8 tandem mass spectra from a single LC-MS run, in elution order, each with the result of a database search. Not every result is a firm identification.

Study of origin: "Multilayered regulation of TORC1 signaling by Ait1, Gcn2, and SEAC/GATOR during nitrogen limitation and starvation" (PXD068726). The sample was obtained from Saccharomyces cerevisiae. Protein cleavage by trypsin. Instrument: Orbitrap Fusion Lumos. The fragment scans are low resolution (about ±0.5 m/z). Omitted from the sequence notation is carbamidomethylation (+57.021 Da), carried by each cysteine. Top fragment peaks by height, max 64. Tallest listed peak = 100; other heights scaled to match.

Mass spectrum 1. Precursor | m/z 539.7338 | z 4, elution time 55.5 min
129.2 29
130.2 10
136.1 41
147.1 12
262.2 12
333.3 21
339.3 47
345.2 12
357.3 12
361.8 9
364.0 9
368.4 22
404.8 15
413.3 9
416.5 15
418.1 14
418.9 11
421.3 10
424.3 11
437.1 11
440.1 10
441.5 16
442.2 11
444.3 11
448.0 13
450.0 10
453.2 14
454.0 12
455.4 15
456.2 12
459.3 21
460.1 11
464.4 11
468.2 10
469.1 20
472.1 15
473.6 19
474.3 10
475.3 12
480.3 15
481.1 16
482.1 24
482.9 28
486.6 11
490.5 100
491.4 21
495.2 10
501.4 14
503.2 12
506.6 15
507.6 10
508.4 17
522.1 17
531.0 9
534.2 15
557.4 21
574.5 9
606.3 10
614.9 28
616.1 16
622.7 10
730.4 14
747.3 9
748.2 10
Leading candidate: TRSNPHDSS[Phospho]PSYQDDLEK
ID confidence: more likely than not
Alternatives: TRSNPHDS[Phospho]SPSYQDDLEK (less likely); TRSNPHDSSPSY[Phospho]QDDLEK (less likely); TRSNPHDSSPS[Phospho]YQDDLEK (less likely)
Fragment ions (best match): 147.1 [y1] | 747.3 [y6] | 345.2 [b3] | 459.3 [b4] | 404.8 [b7++] | 482.9 [b9-H3PO4++] | 136.1 [imm(Y)]

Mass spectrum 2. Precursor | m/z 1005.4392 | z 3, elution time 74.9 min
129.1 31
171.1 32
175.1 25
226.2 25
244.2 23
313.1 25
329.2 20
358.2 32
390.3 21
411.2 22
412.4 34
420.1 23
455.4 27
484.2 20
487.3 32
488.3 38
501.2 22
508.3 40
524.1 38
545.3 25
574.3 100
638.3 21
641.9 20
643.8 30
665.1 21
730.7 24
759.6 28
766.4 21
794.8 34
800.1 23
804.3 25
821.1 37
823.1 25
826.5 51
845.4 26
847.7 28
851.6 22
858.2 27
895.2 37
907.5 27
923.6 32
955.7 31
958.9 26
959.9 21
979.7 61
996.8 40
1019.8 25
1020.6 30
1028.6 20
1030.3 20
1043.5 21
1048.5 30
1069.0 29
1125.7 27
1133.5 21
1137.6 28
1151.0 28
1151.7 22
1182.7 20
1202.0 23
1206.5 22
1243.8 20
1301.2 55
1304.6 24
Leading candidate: TSQSNVGDAVGNADS[Phospho]VEFNSEHDSPSKR
ID confidence: about even
Alternatives: TSQSNVGDAVGNADSVEFNS[Phospho]EHDSPSKR (less likely)
Fragment ions (best match): 175.1 [y1] | 390.3 [y3] | 487.3 [y4] | 244.2 [y4++] | 574.3 [y5] | 826.5 [y7] | 955.7 [y8] | 766.4 [y13++] | 907.5 [y15++] | 1028.6 [y18++] | 1030.3 [b20++] | 979.7 [y18-H3PO4++] | 1069.0 [y19-H2O++] | 171.1 [b2-H2O] | 501.2 [b5-NH3]

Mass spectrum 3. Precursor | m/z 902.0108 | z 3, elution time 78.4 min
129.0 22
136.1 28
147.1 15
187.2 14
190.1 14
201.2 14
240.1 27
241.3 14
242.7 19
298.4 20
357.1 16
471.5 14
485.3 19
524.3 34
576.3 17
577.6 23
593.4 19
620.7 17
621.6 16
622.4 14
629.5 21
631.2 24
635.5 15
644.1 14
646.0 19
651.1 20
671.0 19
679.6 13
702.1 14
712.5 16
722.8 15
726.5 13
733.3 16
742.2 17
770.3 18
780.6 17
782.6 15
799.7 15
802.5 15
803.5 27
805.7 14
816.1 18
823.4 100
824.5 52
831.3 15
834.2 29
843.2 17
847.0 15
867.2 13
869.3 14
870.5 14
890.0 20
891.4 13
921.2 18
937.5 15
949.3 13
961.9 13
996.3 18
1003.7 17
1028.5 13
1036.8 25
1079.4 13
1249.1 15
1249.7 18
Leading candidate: DADSHS[Phospho]DNDHDS[Phospho]PDNVPSDVHLR
ID confidence: about even
Alternatives: DADS[Phospho]HSDNDHDS[Phospho]PDNVPSDVHLR (about even)
Fragment ions (best match): 524.3 [y4] | 726.5 [y6] | 823.4 [y7] | 576.3 [y10++] | 949.3 [y16++] | 187.2 [b2] | 298.4 [b6-H3PO4++] | 824.5 [y7 13C]

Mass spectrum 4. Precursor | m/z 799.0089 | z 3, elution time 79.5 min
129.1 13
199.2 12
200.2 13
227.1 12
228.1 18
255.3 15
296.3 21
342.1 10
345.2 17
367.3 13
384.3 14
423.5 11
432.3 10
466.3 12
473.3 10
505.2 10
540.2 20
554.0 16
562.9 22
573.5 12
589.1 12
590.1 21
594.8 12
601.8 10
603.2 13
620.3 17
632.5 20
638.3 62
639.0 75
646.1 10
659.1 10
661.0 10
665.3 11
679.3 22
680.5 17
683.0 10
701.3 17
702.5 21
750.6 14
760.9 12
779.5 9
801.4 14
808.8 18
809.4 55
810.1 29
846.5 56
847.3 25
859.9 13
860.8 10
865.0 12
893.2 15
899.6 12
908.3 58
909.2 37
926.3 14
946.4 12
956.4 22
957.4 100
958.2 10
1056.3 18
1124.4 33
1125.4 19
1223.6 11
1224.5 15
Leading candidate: S[Phospho]GSHSNDEDDVVQVPETSSPTK
ID confidence: less likely
Alternatives: SGSHS[Phospho]NDEDDVVQVPETSSPTK (less likely); SGS[Phospho]HSNDEDDVVQVPETSSPTK (less likely)
Fragment ions (best match): 345.2 [y3] | 432.3 [y4] | 620.3 [y6] | 846.5 [y8] | 473.3 [y9++] | 505.2 [b9++] | 1124.4 [b10] | 562.9 [b10++] | 129.1 [y1-H2O] | 1224.5 [b12-H3PO4] | 847.3 [y8 13C] | 1125.4 [b10 13C]

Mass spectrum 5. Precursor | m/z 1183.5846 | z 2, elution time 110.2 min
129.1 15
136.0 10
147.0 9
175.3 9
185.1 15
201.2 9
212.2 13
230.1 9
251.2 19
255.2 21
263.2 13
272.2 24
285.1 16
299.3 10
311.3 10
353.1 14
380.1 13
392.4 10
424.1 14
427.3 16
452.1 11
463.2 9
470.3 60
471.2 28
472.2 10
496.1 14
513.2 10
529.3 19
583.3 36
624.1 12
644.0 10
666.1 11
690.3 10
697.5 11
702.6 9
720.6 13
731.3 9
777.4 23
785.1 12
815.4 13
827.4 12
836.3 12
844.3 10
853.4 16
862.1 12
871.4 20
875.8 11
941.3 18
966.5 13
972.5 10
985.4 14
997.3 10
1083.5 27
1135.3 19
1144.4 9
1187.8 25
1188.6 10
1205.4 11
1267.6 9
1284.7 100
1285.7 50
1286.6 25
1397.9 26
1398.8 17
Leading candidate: KTS[Phospho]QSLEDLPSQQNFIPTPR
ID confidence: more likely than not
Alternatives: KTSQS[Phospho]LEDLPSQQNFIPTPR (less likely); KT[Phospho]SQSLEDLPSQQNFIPTPR (less likely)
Fragment ions (best match): 272.2 [y2] | 470.3 [y4] | 583.3 [y5] | 972.5 [y8] | 1187.8 [y10] | 1284.7 [y11] | 1397.9 [y12] | 230.1 [b2] | 1083.5 [y9-NH3] | 1267.6 [y11-NH3] | 212.2 [b2-H2O] | 299.3 [b3-H3PO4] | 380.1 [b3-NH3] | 427.3 [b4-H3PO4] | 836.3 [b7-H2O] | 871.4 [b8-H3PO4] | 941.3 [a8] | 1188.6 [y10 13C] | 1285.7 [y11 13C] | 1398.8 [y12 13C]

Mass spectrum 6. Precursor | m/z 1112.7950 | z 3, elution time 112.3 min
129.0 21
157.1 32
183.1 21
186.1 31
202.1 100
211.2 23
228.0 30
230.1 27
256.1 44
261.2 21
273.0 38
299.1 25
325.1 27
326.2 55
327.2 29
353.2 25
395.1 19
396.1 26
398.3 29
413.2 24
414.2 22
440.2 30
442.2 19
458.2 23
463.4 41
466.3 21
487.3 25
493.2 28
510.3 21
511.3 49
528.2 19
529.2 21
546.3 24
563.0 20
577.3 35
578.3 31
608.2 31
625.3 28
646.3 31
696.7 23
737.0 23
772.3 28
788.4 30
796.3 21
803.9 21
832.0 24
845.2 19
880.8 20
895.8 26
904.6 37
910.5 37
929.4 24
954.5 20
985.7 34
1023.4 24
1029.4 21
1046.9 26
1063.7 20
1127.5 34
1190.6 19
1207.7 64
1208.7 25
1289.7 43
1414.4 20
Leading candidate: SNADSAPLDNANYPLS[Phospho]DHS[Phospho]PSLNSMDNTTK
ID confidence: about even
Alternatives: SNADSAPLDNANY[Phospho]PLSDHS[Phospho]PSLNSMDNTTK (less likely); SNADSAPLDNANY[Phospho]PLS[Phospho]DHSPSLNSMDNTTK (less likely); SNADSAPLDNANYPLSDHS[Phospho]PS[Phospho]LNSMDNTTK (less likely)
Fragment ions (best match): 463.4 [y4] | 578.3 [y5] | 796.3 [y7] | 910.5 [y8] | 1023.4 [y9] | 1207.7 [y11] | 202.1 [b2] | 546.3 [b6] | 772.3 [b15++] | 230.1 [y2-H2O] | 1190.6 [y11-NH3] | 1127.5 [y20-H3PO4++] | 458.2 [b5-NH3] | 528.2 [b6-H2O] | 529.2 [b6-NH3] | 625.3 [b7-H2O] | 904.6 [b17-H2O++] | 1208.7 [y11 13C]

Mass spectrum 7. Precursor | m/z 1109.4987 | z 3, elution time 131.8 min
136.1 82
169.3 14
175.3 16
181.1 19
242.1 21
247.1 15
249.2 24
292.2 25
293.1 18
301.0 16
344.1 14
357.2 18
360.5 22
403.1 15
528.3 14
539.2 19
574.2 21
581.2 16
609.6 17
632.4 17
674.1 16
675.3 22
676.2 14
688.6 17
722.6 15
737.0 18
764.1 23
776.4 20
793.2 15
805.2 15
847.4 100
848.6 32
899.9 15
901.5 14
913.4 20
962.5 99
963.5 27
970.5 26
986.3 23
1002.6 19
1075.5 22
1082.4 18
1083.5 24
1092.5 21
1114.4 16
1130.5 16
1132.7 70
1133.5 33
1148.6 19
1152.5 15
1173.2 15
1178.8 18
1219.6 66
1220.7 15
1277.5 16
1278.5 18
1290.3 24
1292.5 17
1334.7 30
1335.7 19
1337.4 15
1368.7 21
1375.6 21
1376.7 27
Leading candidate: IY[Phospho]TEASRS[Phospho]LYEYQLDDSGIDATTAQVTR
ID confidence: less likely
Alternatives: IY[Phospho]TEAS[Phospho]RSLYEYQLDDSGIDATTAQVTR (less likely); IY[Phospho]T[Phospho]EASRSLYEYQLDDSGIDATTAQVTR (less likely); IYT[Phospho]EASRS[Phospho]LYEYQLDDSGIDATTAQVTR (less likely)
Fragment ions (best match): 175.3 [y1] | 574.2 [y5] | 675.3 [y6] | 776.4 [y7] | 847.4 [y8] | 962.5 [y9] | 1075.5 [y10] | 1132.7 [y11] | 1219.6 [y12] | 1334.7 [y13] | 1130.5 [y20++] | 901.5 [b7] | 970.5 [b8-H3PO4] | 1083.5 [b9-H3PO4] | 1375.6 [b11-H3PO4] | 688.6 [b11-H3PO4++] | 1277.5 [b22-H3PO4++] | 357.2 [b2 or y3-H2O] | 136.1 [imm(Y)] | 848.6 [y8 13C] | 963.5 [y9 13C] | 1133.5 [y11 13C] | 1220.7 [y12 13C] | 1335.7 [y13 13C]

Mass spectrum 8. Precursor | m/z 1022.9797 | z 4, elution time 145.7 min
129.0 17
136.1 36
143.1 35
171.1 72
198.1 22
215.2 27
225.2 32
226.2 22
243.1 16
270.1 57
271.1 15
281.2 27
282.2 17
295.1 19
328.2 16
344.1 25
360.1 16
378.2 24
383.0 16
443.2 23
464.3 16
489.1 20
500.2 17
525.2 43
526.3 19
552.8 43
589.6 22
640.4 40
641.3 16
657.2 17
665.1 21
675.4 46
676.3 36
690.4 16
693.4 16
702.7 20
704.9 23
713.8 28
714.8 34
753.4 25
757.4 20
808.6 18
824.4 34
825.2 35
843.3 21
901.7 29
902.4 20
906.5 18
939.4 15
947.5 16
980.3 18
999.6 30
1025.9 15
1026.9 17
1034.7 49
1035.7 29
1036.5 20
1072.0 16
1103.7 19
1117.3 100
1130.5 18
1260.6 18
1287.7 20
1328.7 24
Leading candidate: AVVIDDPPLRQT[Phospho]PEPFDEQSAYNPQS[Phospho]PIAIDFGSSK
ID confidence: more likely than not
Alternatives: AVVIDDPPLRQTPEPFDEQS[Phospho]AYNPQS[Phospho]PIAIDFGSSK (less likely); AVVIDDPPLRQTPEPFDEQSAY[Phospho]NPQS[Phospho]PIAIDFGSSK (less likely)
Fragment ions (best match): 378.2 [y4] | 525.2 [y5] | 640.4 [y6] | 753.4 [y7] | 824.4 [y8] | 1034.7 [y10] | 1117.3 [y20++] | 171.1 [b2] | 270.1 [b3] | 129.0 [y1-H2O] | 360.1 [y4-H2O] | 1103.7 [y11-H3PO4] | 1328.7 [y13-H3PO4] | 1287.7 [b12-H3PO4] | 757.4 [b14-H3PO4++] | 143.1 [a2] | 136.1 [imm(Y)] | 526.3 [y5 13C] | 641.3 [y6 13C] | 1035.7 [y10 13C]